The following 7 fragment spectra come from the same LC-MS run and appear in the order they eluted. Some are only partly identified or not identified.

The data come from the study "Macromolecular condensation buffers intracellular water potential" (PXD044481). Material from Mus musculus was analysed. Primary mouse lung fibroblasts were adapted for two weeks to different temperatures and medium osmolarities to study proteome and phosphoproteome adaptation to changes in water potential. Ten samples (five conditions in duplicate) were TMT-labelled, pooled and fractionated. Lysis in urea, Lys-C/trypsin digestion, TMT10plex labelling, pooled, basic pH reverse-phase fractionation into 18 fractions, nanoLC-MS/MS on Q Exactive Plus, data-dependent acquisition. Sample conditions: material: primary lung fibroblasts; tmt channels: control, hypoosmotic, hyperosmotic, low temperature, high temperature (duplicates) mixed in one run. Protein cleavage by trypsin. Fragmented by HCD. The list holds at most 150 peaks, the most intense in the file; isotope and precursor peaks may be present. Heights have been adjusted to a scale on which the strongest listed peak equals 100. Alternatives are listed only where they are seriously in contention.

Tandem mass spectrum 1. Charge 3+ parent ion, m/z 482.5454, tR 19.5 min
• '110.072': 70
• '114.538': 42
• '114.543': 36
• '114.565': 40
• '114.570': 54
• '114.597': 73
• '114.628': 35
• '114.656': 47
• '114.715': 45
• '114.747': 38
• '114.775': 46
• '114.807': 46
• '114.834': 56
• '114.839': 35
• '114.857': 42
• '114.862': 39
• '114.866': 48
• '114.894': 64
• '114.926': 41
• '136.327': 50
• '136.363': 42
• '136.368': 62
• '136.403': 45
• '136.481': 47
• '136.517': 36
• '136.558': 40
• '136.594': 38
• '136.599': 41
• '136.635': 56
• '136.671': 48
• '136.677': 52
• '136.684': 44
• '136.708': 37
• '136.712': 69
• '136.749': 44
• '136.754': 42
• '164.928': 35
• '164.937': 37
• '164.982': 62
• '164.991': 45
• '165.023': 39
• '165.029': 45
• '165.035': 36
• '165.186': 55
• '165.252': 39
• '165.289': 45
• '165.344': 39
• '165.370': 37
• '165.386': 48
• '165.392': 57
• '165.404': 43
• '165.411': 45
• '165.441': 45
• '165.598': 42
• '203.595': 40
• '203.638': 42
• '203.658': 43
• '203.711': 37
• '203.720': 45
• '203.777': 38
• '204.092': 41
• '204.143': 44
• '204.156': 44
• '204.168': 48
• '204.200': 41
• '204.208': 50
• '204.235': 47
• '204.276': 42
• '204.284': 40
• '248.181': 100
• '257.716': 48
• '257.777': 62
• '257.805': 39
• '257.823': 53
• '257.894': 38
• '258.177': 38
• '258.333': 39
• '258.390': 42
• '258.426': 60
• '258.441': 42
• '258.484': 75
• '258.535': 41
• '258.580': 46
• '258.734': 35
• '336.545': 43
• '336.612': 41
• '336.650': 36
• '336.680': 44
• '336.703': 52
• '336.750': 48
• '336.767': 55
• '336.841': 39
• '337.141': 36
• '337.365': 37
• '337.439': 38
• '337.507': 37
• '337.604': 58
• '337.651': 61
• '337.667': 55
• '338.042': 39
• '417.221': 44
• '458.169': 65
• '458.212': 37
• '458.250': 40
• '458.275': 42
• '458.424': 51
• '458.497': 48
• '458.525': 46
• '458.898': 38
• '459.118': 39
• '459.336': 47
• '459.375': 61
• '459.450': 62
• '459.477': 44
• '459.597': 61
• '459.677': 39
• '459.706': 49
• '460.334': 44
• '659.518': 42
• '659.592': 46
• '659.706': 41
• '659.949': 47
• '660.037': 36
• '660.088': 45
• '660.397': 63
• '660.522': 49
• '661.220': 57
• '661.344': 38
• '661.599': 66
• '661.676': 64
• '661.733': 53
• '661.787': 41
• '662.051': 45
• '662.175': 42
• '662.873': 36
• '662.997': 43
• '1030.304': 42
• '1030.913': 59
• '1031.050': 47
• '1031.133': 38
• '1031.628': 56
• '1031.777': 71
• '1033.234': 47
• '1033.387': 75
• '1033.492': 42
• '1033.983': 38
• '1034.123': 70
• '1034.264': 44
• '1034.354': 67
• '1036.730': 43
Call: unidentified
Observed mass: 1444.614 Da

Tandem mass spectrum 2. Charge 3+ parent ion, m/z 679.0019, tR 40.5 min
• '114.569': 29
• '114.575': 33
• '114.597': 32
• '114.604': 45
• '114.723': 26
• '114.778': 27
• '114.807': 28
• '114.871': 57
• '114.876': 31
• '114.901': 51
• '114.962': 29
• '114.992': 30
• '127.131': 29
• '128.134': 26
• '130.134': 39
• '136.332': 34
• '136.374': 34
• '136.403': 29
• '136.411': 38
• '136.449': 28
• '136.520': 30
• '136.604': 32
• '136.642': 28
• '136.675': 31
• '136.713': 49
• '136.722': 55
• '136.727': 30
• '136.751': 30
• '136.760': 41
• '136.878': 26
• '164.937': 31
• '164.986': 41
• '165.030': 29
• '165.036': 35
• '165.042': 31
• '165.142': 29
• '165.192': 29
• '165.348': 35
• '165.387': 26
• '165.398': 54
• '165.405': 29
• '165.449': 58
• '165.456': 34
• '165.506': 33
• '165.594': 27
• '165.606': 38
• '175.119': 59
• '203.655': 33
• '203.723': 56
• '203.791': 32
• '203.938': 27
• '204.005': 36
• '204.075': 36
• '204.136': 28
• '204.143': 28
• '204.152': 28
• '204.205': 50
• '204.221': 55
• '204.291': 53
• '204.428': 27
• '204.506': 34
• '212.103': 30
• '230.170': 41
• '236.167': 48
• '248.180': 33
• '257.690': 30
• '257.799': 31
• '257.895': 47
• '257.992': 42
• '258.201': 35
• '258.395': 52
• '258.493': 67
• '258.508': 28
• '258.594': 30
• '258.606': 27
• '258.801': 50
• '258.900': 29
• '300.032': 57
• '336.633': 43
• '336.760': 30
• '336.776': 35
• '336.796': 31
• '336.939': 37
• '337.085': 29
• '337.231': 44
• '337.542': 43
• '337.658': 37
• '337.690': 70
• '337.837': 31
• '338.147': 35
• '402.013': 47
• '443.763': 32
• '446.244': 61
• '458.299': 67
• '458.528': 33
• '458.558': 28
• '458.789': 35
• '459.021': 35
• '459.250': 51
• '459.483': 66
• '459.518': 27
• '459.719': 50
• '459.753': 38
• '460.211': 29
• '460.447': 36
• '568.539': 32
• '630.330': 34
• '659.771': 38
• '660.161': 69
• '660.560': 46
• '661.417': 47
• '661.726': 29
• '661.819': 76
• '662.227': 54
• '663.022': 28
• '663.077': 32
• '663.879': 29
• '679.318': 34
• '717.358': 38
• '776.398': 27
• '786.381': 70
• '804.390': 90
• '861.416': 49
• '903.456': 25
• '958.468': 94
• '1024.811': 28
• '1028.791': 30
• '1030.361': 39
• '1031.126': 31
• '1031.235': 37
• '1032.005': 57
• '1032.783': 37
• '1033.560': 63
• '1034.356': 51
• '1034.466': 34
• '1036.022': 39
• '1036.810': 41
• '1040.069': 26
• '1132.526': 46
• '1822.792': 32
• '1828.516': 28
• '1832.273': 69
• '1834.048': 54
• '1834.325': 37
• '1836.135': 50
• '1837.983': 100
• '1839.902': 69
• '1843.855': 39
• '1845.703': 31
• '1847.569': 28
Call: [+229.1629]-DTPSSSVSSPNGNTSVNR - 0.85; or another sequence or form - 0.15
Modifications: a TMT 6/10/11-plex tag on the N-terminus | Observed mass: 2033.984 Da
Peak labels:
958.468 y9
804.390 b6
786.381 b6-H2O
446.244 b2
175.119 y1
861.416 y8
1132.526 y11
230.170 tag ion
1843.855 b17-NH3
130.134 reporter
717.358 b5
630.330 b4
127.131 reporter
776.398 a6
128.134 reporter
903.456 b7

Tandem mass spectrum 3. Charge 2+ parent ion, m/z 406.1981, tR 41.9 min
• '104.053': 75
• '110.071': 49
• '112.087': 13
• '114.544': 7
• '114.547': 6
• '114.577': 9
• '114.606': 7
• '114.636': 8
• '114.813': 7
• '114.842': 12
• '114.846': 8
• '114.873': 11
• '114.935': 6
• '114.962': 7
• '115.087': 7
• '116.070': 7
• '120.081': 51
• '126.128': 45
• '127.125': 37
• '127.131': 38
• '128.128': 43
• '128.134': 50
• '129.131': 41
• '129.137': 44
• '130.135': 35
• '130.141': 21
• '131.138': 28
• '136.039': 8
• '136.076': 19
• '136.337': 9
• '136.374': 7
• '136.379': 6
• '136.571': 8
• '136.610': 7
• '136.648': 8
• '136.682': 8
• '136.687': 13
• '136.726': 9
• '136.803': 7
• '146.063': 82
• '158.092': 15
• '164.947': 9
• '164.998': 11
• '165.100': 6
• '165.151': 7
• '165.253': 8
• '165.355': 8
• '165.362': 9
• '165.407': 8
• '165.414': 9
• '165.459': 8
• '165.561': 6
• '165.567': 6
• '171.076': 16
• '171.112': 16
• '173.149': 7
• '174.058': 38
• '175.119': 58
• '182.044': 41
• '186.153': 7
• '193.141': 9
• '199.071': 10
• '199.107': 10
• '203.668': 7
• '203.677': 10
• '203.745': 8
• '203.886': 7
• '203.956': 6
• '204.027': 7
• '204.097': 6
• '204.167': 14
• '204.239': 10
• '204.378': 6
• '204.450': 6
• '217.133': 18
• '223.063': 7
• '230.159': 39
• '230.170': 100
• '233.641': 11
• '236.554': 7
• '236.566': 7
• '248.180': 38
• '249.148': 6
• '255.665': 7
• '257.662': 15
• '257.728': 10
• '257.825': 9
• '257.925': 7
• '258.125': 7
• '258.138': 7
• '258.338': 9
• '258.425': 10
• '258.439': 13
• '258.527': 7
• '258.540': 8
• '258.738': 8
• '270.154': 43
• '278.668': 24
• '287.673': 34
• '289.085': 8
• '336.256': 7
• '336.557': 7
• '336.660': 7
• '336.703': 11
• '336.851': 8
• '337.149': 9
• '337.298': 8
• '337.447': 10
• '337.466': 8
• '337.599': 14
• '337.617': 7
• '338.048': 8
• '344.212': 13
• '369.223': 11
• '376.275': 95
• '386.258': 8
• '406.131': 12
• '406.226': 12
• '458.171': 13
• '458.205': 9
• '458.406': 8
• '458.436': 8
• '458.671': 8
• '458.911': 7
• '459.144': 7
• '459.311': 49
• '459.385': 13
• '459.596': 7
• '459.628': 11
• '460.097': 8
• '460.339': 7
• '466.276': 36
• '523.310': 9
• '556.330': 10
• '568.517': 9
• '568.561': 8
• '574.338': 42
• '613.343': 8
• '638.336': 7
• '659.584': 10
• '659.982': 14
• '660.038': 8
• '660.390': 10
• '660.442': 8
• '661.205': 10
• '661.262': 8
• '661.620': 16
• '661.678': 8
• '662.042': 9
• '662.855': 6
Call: unknown
Observed mass: 810.382 Da

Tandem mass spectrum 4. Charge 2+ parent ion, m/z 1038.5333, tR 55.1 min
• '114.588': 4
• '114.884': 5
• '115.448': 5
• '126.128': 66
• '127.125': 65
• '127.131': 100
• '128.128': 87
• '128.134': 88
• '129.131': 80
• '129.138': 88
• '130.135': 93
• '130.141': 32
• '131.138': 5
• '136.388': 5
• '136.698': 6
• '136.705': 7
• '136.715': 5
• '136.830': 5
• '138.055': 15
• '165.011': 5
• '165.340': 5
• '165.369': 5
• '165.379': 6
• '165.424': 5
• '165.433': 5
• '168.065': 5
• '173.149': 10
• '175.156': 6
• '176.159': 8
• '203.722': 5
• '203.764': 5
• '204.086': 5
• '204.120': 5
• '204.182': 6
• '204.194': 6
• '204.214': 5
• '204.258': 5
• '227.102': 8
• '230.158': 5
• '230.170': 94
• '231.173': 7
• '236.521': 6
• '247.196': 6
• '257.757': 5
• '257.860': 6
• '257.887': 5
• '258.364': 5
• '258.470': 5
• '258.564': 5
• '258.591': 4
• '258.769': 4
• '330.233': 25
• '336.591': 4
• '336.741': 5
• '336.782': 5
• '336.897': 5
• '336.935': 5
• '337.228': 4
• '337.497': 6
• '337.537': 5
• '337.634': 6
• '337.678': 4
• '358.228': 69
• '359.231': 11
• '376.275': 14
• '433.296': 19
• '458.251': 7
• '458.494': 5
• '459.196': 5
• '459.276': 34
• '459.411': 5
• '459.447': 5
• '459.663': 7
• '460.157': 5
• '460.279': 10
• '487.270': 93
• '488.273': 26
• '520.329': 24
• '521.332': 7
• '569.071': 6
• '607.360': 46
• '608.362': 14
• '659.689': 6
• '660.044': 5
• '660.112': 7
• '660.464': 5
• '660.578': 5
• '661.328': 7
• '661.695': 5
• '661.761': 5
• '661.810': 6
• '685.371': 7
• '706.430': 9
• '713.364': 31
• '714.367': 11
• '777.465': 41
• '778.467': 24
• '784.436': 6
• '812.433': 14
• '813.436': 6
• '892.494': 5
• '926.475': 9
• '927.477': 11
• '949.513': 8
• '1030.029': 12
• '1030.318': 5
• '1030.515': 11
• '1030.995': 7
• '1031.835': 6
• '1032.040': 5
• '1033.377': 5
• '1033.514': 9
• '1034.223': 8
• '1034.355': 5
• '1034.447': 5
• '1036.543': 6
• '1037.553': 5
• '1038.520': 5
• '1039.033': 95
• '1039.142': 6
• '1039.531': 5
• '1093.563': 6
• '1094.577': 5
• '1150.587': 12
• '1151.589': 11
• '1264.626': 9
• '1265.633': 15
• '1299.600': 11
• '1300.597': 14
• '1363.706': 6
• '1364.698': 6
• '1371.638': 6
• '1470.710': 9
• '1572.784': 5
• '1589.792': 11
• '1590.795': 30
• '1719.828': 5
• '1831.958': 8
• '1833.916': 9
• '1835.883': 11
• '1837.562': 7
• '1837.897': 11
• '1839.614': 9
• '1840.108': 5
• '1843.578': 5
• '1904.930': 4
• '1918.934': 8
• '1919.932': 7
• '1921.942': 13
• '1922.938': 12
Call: [+229.1629]-QEPEVNGGSGDAVSSGK[+229.1629] - 0.99
Modifications: a TMT 6/10/11-plex tag on the N-terminus and a TMT 6/10/11-plex tag on K17 | Observed mass: 2075.052 Da
Peak labels:
127.131 reporter
230.170 tag ion
130.135 reporter
487.270 b2
128.134 reporter
129.138 reporter
128.128 reporter
129.131 reporter
358.228 b1
126.128 reporter
127.125 reporter
607.360 y4
777.465 y6
459.276 a2
130.141 reporter
713.364 b4
488.273 b2+i
330.233 a1
520.329 y3
778.467 y6+i
433.296 y2
608.362 y4+i
1300.597 b11+i
376.275 y1
812.433 b5
1150.587 y11
714.367 b4+i
1589.792 y15
1151.589 y11+i
359.231 b1+i
1299.600 b11
1264.626 y12
706.430 y5
926.475 b6
949.513 y8
227.102 int(EP)
231.173 tag ion+i
521.332 y3+i
685.371 a4
1036.543 y9
784.436 a5
1093.563 y10
813.436 b5+i
1364.698 y13+i
1363.706 y13
131.138 reporter
1037.553 y9+i
892.494 y7

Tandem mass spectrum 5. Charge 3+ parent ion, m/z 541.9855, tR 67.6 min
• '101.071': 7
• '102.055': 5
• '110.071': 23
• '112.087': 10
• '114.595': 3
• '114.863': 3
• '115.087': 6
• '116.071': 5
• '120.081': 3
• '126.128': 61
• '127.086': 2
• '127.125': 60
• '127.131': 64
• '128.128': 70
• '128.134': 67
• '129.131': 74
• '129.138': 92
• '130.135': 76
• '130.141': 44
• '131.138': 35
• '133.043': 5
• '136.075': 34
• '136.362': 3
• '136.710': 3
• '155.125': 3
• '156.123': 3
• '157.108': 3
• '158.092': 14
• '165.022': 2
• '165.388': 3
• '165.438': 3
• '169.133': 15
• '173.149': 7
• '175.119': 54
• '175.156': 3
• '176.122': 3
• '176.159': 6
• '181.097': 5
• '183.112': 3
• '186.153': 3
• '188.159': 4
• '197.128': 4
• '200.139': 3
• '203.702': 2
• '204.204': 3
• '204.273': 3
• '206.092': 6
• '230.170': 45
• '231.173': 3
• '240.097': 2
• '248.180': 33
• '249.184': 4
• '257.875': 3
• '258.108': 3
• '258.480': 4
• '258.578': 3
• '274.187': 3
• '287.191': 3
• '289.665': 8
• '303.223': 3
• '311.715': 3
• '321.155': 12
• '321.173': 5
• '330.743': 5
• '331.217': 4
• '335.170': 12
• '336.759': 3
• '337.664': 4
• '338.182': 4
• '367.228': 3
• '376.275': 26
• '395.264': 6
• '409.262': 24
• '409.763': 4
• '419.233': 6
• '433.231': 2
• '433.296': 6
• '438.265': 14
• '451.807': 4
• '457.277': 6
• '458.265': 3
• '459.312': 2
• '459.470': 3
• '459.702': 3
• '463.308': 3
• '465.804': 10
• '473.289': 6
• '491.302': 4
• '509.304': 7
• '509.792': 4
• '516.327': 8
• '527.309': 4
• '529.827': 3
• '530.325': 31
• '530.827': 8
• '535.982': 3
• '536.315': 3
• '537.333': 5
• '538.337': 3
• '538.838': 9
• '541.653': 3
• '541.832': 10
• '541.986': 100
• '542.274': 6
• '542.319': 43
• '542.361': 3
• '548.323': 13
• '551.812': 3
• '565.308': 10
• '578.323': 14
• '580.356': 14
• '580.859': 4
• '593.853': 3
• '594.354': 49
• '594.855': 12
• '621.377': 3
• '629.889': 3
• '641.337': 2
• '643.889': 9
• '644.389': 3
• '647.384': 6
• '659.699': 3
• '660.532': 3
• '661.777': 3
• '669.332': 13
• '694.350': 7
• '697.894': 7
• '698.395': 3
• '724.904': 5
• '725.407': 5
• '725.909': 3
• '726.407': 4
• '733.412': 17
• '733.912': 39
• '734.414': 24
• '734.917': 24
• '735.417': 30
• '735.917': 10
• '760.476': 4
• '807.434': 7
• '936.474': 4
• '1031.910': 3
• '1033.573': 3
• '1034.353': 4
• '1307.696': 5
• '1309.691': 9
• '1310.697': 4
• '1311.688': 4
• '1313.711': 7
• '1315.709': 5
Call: [+229.1629]-TK[+229.1629]EIEQVYR - 0.99
Modifications: a TMT 6/10/11-plex tag on the N-terminus and a TMT 6/10/11-plex tag on K2 | Observed mass: 1622.935 Da
Peak labels:
541.986 prec^3
129.138 reporter
130.135 reporter
129.131 reporter
128.128 reporter
128.134 reporter
127.131 reporter
126.128 reporter
127.125 reporter
175.119 y1
594.354 b6^2
230.170 tag ion
130.141 reporter
542.319 prec^3+i
131.138 reporter
136.075 imm(Y)
530.325 b5^2
409.262 b3^2
158.092 y1-NH3
321.155 y2-NH3
594.855 b6^2+i
465.804 b4^2
112.087 imm(R-NH3)
565.308 y4
643.889 b7^2
530.827 b5^2+i
101.071 imm(Q)
694.350 y5
807.434 y6
102.055 imm(E)
331.217 b1
338.182 y2
409.763 b3^2+i
936.474 y7
231.173 tag ion+i
303.223 a1
644.389 b7^2+i
536.315 prec-NH3^3
157.108 y1-H2O
176.122 y1+i
535.982 prec-H2O^3

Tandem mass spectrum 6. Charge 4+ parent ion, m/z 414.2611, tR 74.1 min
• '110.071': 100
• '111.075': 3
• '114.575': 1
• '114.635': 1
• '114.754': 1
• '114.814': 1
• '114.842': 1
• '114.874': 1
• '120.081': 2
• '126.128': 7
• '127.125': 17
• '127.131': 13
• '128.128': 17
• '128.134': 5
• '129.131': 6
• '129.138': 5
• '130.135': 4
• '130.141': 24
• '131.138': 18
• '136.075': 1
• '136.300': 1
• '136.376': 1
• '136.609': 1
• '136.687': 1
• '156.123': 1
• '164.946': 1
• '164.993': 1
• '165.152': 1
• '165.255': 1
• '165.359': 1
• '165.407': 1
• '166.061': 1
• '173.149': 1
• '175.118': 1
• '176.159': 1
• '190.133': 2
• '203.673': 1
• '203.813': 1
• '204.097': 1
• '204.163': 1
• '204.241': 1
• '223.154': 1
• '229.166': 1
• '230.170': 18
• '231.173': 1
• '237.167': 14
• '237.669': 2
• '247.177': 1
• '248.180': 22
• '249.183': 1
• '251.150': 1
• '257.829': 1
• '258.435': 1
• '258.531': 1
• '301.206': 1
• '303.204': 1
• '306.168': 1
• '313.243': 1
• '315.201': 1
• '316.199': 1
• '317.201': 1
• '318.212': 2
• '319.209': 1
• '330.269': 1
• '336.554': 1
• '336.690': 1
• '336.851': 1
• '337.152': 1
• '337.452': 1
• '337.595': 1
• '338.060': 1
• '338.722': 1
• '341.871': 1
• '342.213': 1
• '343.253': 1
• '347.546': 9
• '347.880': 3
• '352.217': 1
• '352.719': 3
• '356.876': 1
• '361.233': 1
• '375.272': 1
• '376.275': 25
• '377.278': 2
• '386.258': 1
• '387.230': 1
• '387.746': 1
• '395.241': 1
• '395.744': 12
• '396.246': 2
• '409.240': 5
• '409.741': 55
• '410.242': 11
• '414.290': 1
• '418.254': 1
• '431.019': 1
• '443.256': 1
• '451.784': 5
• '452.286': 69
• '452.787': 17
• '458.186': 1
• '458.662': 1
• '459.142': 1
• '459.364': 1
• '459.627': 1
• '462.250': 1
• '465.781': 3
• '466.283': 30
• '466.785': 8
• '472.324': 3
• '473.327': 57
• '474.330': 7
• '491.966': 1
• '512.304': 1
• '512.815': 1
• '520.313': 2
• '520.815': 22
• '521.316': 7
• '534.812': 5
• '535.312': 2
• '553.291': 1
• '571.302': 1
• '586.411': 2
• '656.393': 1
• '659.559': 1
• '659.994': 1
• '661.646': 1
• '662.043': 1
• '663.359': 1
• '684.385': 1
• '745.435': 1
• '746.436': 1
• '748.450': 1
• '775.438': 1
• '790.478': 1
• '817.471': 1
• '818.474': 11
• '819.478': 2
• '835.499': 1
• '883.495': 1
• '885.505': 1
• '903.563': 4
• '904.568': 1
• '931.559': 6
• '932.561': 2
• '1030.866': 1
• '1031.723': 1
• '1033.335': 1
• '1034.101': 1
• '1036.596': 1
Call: [+229.1629]-EQK[+229.1629]SHLPK[+229.1629] - 0.70; or another sequence or form - 0.30
Observed mass: 1653.015 Da
Peak labels:
110.071 imm(H)
473.327 y2
466.283 b4^2
376.275 y1
130.141 reporter
230.170 tag ion
131.138 reporter
127.125 reporter
128.128 reporter
237.167 y2^2
127.131 reporter
466.785 b4^2+i
126.128 reporter
474.330 y2+i
129.131 reporter
931.559 b4
534.812 b5^2
129.138 reporter
128.134 reporter
130.135 reporter
903.563 a4
111.075 imm(H)+i
237.669 y2^2+i
535.312 b5^2+i
586.411 y3
932.561 b4+i
377.278 y1+i
223.154 int(HL-CO)
904.568 a4+i
356.876 b5^3
251.150 int(HL)
231.173 tag ion+i

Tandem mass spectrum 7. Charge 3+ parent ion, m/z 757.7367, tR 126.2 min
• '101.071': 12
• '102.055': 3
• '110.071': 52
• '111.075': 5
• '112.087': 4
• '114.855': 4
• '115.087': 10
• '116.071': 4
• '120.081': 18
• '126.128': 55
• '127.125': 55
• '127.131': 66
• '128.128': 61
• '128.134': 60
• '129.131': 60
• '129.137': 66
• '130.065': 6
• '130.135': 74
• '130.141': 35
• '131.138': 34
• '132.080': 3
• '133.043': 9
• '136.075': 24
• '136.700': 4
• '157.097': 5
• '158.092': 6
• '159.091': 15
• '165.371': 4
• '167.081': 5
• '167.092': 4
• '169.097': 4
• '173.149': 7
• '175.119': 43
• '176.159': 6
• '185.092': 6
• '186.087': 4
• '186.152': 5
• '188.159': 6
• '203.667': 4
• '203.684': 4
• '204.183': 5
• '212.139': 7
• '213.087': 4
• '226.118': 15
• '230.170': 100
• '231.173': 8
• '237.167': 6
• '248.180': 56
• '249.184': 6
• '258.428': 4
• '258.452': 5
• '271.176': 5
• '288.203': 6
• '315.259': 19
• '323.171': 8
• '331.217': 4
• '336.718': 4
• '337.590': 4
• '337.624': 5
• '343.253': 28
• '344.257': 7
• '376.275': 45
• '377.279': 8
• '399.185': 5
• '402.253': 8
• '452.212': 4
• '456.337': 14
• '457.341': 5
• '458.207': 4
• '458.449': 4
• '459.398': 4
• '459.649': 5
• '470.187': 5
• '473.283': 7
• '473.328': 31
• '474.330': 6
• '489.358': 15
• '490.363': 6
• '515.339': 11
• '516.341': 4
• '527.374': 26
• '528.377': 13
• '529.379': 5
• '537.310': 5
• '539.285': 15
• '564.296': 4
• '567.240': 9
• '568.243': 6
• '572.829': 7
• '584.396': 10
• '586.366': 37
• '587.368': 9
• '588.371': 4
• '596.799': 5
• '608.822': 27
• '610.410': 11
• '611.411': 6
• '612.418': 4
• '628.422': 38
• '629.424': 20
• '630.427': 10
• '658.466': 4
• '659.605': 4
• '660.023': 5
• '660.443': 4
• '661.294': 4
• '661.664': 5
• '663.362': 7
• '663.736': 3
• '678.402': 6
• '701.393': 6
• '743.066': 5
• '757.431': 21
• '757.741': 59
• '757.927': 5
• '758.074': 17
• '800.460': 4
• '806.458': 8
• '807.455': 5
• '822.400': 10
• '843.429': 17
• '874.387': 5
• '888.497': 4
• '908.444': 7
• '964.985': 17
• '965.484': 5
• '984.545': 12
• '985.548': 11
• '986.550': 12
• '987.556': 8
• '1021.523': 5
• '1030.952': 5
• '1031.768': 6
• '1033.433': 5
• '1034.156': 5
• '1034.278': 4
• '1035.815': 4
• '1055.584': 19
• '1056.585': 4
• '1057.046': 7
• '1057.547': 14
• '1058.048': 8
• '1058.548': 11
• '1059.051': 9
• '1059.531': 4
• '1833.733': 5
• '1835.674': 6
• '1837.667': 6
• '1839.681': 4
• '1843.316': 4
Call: unassigned
Observed mass: 2270.188 Da